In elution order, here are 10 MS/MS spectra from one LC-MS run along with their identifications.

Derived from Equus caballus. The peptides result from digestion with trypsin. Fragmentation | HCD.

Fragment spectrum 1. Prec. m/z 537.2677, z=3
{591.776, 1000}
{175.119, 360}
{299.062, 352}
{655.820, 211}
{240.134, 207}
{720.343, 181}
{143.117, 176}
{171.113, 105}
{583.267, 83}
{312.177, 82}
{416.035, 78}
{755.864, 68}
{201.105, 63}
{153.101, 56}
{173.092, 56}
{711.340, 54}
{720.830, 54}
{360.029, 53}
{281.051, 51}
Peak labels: 143.117 a_2, 153.101 b_2-H2O, 171.113 b_2, 175.119 y_1, 312.177 y_2, 583.267 y_9-NH3++, 591.776 y_9++, 655.820 y_10++, 711.340 y_11-H2O++, 720.343 y_11++, 755.864 y_12++
Peptide: VAEKPMENENRHR
ID confidence: 0.99
Modifications: none; Calculated monoisotopic mass: 1608.7791 Da; Matched intensity: 72%

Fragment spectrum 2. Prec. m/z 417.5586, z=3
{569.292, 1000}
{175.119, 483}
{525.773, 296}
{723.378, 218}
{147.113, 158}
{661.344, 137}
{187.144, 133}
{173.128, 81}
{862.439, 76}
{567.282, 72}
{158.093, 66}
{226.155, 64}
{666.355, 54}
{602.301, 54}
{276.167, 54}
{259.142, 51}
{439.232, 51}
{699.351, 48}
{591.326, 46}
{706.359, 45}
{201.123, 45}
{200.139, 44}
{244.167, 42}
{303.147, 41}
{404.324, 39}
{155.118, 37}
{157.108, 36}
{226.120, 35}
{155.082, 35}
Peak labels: 157.108 y_1-H2O, 158.093 y_1-NH3, 173.128 a_2, 175.119 y_1, 201.123 b_2, 259.142 y_2-NH3, 276.167 y_2, 439.232 y_3, 525.773 y_9++, 567.282 y_4, 569.292 y_10++, 666.355 y_5, 706.359 y_6-NH3, 723.378 y_6, 862.439 y_7-NH3
Peptide: LSGNRGVQYTR
ID confidence: 0.99
Modifications: none; Calculated monoisotopic mass: 1249.6527 Da; Matched intensity: 74%

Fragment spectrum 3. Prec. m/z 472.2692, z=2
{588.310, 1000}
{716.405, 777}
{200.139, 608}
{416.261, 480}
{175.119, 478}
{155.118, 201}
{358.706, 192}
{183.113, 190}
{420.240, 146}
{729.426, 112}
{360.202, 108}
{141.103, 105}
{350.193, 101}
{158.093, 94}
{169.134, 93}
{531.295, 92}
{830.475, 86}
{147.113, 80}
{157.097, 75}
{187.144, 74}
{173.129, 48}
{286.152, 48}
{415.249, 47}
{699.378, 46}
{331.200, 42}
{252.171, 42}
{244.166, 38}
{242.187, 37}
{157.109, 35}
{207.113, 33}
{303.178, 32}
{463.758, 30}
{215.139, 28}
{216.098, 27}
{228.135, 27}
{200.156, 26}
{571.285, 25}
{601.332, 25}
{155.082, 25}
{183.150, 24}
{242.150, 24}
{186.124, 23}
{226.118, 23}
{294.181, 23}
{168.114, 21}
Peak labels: 157.109 y_1-H2O, 158.093 y_1-NH3, 175.119 y_1, 186.124 KG internal, 200.139 a_2, 228.135 b_2, 242.150 LQ internal, 242.187 LK internal, 286.152 y_2-NH3, 303.178 y_2, 350.193 y_6-NH3++, 358.706 y_6++, 415.249 y_7++, 416.261 y_3, 463.758 prec-NH3++, 531.295 y_4, 571.285 y_5-NH3, 588.310 y_5, 699.378 y_6-NH3, 716.405 y_6
Peptide: NLKGDLQR
ID confidence: 0.99
Modifications: none; Calculated monoisotopic mass: 942.5247 Da; Matched intensity: 71%

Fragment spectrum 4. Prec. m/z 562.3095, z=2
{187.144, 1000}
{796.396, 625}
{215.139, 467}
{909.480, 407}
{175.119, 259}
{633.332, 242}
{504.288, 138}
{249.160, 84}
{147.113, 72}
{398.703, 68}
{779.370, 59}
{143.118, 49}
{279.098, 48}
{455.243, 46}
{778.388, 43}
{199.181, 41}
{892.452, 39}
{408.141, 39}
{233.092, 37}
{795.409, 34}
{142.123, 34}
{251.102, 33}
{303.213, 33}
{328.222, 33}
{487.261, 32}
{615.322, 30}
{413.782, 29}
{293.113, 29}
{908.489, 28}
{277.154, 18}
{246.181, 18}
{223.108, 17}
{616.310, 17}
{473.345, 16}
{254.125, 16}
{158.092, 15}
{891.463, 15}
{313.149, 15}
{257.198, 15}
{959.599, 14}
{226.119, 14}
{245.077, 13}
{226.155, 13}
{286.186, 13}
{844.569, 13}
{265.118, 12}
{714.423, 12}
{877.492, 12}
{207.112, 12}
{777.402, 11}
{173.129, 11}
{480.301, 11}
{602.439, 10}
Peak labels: 158.092 y_1-NH3, 175.119 y_1, 187.144 a_2, 215.139 b_2, 249.160 IY-CO internal, 265.118 YE-CO internal, 277.154 IY internal, 286.186 y_2-NH3, 293.113 YE internal, 303.213 y_2, 328.222 b_3, 398.703 y_6++, 455.243 y_7++, 487.261 y_4-NH3, 504.288 y_4, 615.322 y_5-H2O, 616.310 y_5-NH3, 633.332 y_5, 778.388 y_6-H2O, 779.370 y_6-NH3, 796.396 y_6, 891.463 y_7-H2O, 892.452 y_7-NH3, 909.480 y_7
Peptide: TLIYESNKR
ID confidence: 0.99
Modifications: none; Calculated monoisotopic mass: 1122.6033 Da; Matched intensity: 84%

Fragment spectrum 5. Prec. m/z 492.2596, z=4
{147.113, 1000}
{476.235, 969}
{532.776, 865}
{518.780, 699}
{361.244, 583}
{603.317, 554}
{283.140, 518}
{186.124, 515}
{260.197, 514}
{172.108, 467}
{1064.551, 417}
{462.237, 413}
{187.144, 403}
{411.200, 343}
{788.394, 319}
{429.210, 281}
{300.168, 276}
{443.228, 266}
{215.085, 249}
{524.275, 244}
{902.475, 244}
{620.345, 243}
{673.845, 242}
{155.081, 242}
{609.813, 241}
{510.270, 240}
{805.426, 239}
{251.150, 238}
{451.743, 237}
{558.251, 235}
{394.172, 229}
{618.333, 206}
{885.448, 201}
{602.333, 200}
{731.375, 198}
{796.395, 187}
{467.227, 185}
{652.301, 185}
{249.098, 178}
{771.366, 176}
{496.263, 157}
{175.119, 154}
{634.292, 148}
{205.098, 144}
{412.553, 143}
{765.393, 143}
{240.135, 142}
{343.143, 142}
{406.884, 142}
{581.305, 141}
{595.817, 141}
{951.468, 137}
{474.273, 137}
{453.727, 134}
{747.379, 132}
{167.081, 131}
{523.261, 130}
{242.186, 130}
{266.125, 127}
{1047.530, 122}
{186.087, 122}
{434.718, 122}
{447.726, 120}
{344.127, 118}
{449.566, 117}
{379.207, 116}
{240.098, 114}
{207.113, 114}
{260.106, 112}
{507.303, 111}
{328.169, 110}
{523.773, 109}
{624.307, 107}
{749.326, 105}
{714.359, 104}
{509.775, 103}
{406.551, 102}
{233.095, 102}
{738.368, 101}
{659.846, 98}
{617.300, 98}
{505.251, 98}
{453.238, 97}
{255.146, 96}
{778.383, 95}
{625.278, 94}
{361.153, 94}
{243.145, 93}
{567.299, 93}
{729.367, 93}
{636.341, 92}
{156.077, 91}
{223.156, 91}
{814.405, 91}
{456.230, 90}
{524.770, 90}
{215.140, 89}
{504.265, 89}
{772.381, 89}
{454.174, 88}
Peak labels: 147.113 y_1, 155.081 PG internal, 186.087 GQ internal, 186.124 GK internal, 187.144 TL-CO internal, 215.085 MT-H2O internal, 215.140 TL internal, 223.156 HL-CO internal, 233.095 MT internal, 242.186 y_2-H2O, 243.145 GGK internal, 251.150 HL internal, 260.106 QM internal, 260.197 y_2, 266.125 QH internal, 283.140 b_4-NH3, 300.168 b_4, 343.143 QMT-H2O internal, 361.153 QMT internal, 361.244 y_3, 379.207 QHL internal, 406.884 b_12+++, 411.200 b_5-H2O, 429.210 b_5, 443.228 y_8-NH3++, 449.566 b_13+++, 451.743 y_8++, 467.227 b_9-H2O++, 474.273 y_4-H2O, 476.235 b_9++, 507.303 KQHL internal, 523.261 EKQH internal, 523.773 b_10-H2O++, 532.776 b_10++, 558.251 b_6, 581.305 b_11++, 602.333 y_5-H2O, 603.317 y_5-NH3, 609.813 b_12++, 620.345 y_5, 673.845 b_13++, 729.367 b_14-NH3++, 731.375 y_6-NH3, 788.394 y_7-NH3, 796.395 b_8-H2O, 805.426 y_7, 814.405 b_8, 885.448 y_8-NH3, 902.475 y_8, 951.468 b_9, 1047.530 b_10-NH3, 1064.551 b_10
Peptide: GGGKEEKQHLPGQQMTLK
ID confidence: 0.99
Modifications: none; Calculated monoisotopic mass: 1965.0102 Da; Matched intensity: 65%

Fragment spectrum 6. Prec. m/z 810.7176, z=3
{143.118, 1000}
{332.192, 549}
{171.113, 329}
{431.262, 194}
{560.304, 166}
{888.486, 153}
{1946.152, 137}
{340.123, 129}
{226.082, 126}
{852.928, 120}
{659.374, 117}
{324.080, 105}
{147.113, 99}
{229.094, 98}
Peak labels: 143.118 a_2, 147.113 y_1, 171.113 b_2, 229.094 NN internal, 332.192 y_3, 431.262 y_4, 560.304 y_5, 659.374 y_6
Peptide: AVENNAEDAQSNDGKEVVEVGQK
ID confidence: 0.90
Modifications: none; Calculated monoisotopic mass: 2429.1306 Da; Matched intensity: 77%

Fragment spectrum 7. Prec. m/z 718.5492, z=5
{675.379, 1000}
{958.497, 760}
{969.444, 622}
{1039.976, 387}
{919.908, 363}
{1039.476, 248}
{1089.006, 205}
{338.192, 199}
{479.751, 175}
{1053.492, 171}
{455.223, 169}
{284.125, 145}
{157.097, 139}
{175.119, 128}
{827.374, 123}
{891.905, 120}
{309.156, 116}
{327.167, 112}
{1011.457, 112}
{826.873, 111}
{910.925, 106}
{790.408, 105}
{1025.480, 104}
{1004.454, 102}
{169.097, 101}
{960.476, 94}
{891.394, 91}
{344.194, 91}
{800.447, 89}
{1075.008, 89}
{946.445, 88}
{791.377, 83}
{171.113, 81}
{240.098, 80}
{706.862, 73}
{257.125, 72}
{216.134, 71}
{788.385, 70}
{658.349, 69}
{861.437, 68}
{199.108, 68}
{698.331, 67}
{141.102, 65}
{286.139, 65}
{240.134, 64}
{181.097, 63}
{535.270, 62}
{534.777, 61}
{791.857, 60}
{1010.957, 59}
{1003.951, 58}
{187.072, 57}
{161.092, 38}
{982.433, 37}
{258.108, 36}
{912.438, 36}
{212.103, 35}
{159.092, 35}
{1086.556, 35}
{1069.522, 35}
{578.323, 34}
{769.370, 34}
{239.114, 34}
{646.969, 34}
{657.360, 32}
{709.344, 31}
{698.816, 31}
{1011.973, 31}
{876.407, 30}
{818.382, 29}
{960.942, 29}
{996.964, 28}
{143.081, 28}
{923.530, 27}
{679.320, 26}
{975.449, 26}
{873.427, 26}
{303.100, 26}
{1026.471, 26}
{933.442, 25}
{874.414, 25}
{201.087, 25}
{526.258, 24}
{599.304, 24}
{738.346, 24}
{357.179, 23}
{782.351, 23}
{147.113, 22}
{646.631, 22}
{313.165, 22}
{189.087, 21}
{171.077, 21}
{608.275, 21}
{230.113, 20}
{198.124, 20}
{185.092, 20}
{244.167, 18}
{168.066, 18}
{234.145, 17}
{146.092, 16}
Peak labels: 141.102 PA-CO internal, 143.081 AA internal, 157.097 b_2, 159.092 imm W, 161.092 ST-CO internal, 169.097 PA internal, 171.077 ST-H2O internal, 171.113 TP-CO internal, 175.119 y_1, 181.097 TP-H2O internal, 185.092 PS internal, 187.072 GE internal, 189.087 ST internal, 198.124 SK-H2O internal, 199.108 TP internal, 201.087 EA internal, 212.103 TQ-H2O internal, 216.134 SK internal, 230.113 TQ internal, 240.098 QE-H2O internal, 240.134 PAA internal, 257.125 QQ internal, 258.108 QE internal, 284.125 DPA internal, 286.139 b_3, 309.156 PTQ-H2O internal, 327.167 PTQ internal, 338.192 y_6++, 357.179 b_4, 455.223 PTQQ internal, 479.751 y_9++, 534.777 y_10-H2O++, 535.270 y_10-NH3++, 578.323 y_5, 599.304 y_11-NH3++, 646.631 b_18+++, 646.969 b_18+++ isotope, 657.360 y_6-H2O, 658.349 y_6-NH3, 675.379 y_6, 706.862 y_13++, 782.351 b_7-H2O, 790.408 y_7, 861.437 y_8, 874.414 b_16-H2O++, 912.438 y_18++, 958.497 y_9, 960.942 b_18-NH3++, 969.444 b_18++, 1004.454 b_29+++, 1025.480 y_20-H2O++, 1069.522 y_10-NH3, 1086.556 y_10, 1089.006 b_21++
Peptide: VGEAWQERPGTPRGDEGDPAAPTQQPADPSTSKR
ID confidence: 0.90
Modifications: none; Calculated monoisotopic mass: 3587.6989 Da; Matched intensity: 64%

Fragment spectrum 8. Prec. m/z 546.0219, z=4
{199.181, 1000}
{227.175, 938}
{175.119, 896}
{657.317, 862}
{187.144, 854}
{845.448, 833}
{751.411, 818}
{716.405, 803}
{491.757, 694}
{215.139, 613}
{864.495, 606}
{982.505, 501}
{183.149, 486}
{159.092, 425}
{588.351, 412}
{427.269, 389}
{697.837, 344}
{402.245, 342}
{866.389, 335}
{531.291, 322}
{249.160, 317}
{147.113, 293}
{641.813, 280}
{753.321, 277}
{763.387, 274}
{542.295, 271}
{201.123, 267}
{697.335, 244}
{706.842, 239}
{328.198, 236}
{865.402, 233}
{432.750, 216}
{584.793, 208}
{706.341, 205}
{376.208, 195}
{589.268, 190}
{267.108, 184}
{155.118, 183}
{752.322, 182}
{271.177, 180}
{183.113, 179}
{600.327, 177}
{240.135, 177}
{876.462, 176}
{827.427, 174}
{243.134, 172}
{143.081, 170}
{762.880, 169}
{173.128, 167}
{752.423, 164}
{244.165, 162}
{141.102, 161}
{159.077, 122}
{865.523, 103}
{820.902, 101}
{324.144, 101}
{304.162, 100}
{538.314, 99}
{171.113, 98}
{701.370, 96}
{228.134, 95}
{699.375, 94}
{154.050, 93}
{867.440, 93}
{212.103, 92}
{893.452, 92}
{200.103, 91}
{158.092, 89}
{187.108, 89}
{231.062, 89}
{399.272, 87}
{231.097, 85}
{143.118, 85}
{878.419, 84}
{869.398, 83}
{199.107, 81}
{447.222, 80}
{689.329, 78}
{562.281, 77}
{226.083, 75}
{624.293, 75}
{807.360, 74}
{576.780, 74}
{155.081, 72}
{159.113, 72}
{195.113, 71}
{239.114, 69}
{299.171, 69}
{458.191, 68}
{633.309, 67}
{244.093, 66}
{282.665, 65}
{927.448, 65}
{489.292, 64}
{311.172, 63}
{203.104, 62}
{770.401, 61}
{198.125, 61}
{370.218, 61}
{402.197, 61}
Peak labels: 158.092 y_1-NH3, 159.092 imm W, 175.119 y_1, 183.113 b_2-NH3, 200.103 AAG internal, 228.134 AGV internal, 271.177 b_3, 299.171 AAGV internal, 311.172 b_4-NH3, 328.198 b_4, 399.272 a_5, 402.245 y_3, 427.269 b_5, 491.757 y_8++, 531.291 y_4, 542.295 b_6, 584.793 y_9++, 633.309 y_10-NH3++, 641.813 y_10++, 657.317 b_7, 697.335 y_11-H2O++, 697.837 y_11-NH3++, 699.375 y_6-NH3, 706.341 y_11++, 706.842 y_11++ isotope, 716.405 y_6, 762.880 y_12++, 763.387 y_12++ isotope, 770.401 b_8, 827.427 y_7-H2O, 845.448 y_7, 869.398 y_14-NH3++, 927.448 y_15++, 982.505 y_8
Peptide: KAAGVDDLENWHEGKENIR
ID confidence: 0.99
Modifications: none; Calculated monoisotopic mass: 2180.0610 Da; Matched intensity: 43%

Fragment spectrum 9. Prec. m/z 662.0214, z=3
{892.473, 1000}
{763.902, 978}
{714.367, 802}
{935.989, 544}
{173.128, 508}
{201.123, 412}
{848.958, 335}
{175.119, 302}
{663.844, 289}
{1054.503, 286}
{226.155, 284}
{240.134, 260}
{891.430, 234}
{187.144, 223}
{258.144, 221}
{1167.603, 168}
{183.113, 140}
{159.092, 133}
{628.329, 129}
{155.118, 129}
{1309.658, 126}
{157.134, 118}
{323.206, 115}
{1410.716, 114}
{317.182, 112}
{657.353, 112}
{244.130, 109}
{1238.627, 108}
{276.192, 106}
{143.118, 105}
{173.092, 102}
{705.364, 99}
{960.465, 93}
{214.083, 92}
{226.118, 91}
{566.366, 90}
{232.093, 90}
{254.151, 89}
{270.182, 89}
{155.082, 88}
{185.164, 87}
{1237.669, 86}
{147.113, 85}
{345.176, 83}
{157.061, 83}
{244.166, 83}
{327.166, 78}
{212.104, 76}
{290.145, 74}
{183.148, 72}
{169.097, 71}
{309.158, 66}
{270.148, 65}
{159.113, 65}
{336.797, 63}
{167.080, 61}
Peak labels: 155.082 TA-H2O internal, 173.092 TA internal, 173.128 a_2, 183.113 b_2-H2O, 201.123 b_2, 214.083 SSG-H2O internal, 226.118 TAA-H2O internal, 232.093 SSG internal, 240.134 SGL-H2O internal, 244.130 TAA internal, 258.144 SGL internal, 270.148 b_3-H2O, 270.182 GLV internal, 290.145 y_2, 317.182 a_4, 327.166 b_4-H2O, 345.176 b_4, 628.329 y_10++, 663.844 y_11++, 705.364 y_12-H2O++, 714.367 y_12++, 763.902 y_13++, 848.958 y_15++, 891.430 y_7-NH3, 892.473 y_16++, 935.989 y_17++, 1054.503 y_8-NH3, 1238.627 y_10-NH3, 1309.658 y_11-NH3, 1410.716 y_12-NH3
Peptide: LSSGLVTAALYGRLYERD
ID confidence: 0.99
Modifications: none; Calculated monoisotopic mass: 1983.0425 Da; Matched intensity: 72%

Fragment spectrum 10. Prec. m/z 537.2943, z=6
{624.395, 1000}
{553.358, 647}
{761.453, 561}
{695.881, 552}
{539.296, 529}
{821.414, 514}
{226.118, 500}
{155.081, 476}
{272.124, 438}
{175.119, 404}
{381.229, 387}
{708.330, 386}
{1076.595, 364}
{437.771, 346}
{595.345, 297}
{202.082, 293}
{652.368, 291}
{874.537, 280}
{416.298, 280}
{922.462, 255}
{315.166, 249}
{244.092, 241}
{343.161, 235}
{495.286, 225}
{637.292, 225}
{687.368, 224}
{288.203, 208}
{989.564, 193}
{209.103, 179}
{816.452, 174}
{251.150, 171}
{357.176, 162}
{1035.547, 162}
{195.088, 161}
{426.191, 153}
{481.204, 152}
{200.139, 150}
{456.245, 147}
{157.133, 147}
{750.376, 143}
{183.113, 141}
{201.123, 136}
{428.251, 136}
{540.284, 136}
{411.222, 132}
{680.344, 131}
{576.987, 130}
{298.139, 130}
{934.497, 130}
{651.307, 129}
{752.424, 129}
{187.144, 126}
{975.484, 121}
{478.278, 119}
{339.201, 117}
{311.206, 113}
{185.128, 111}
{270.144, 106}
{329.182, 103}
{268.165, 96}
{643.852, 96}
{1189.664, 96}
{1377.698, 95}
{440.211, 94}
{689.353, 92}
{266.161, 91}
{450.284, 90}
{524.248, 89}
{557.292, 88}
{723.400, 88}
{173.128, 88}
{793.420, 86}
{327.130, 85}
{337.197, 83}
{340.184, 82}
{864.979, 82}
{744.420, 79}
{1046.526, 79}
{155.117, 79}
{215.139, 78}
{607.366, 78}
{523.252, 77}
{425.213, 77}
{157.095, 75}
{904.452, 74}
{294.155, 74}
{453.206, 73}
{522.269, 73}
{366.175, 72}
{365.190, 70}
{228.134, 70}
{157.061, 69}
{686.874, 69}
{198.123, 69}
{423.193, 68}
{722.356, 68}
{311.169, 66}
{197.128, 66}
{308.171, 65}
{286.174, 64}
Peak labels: 155.081 PG internal, 157.095 b_2, 157.133 AL-CO internal, 173.128 LS-CO internal, 175.119 y_1, 183.113 LS-H2O internal, 185.128 AL internal, 187.144 LT-CO internal, 195.088 GH internal, 197.128 LT-H2O internal, 200.139 y_3-NH3++, 201.123 LS internal, 202.082 SN internal, 209.103 HA internal, 215.139 LT internal, 226.118 PGA internal, 228.134 NL internal, 244.092 GDA internal, 251.150 HL internal, 266.161 HK internal, 268.165 LPG internal, 272.124 b_3, 286.174 ALT internal, 288.203 y_2, 294.155 VGH internal, 308.171 GHL internal, 315.166 a_4, 329.182 GALS internal, 337.197 AHK internal, 339.201 LPGA internal, 343.161 b_4, 357.176 GDAL internal, 365.190 AVGH internal, 366.175 HLD internal, 381.229 y_6++, 416.298 y_3, 428.251 a_5, 437.771 y_7++, 450.284 AHKL internal, 453.206 SDLH internal, 456.245 b_5, 481.204 HLDD internal, 495.286 y_8++, 553.358 y_4, 557.292 b_6, 576.987 y_16+++, 595.345 y_10++, 607.366 y_5-NH3, 624.395 y_5, 643.852 y_11-NH3++, 652.368 y_11++, 680.344 b_14-H2O++, 686.874 y_12-H2O++, 687.368 y_12-NH3++, 689.353 b_14++, 695.881 y_12++, 723.400 b_8-H2O, 744.420 y_6-NH3, 752.424 y_13++, 761.453 y_6, 816.452 y_15++, 864.979 y_16++, 874.537 y_7, 989.564 y_8, 1076.595 y_9, 1377.698 b_14
Peptide: VGDALTLAVGHLDDLPGALSNLSDLHAHKLR
ID confidence: 0.99
Modifications: none; Calculated monoisotopic mass: 3217.7208 Da; Matched intensity: 73%